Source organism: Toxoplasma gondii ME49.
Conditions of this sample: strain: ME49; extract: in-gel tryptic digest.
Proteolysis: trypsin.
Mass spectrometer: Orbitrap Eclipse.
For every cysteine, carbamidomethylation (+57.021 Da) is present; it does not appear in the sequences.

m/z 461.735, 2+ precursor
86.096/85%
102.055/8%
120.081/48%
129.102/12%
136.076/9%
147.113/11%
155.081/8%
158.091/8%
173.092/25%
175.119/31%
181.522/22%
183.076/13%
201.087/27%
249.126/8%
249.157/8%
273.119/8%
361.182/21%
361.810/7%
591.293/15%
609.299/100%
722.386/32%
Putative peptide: EAIFTADR - 99%
Mods: none; Chemical formula: C40H63N11O14; Calculated monoisotopic mass: 921.4556 Da; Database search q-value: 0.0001; Measured neutral mass: 921.455 Da
What each peak is:
  175.119 y1
  361.182 y3
  609.299 y5
  722.386 y6
  201.087 b2
  158.091 y1-17
  273.119 y2-17
  591.293 y5-18
  183.076 b2-18
  102.055 a1
  173.092 a2
  86.096 imm. L/I
  120.081 imm. F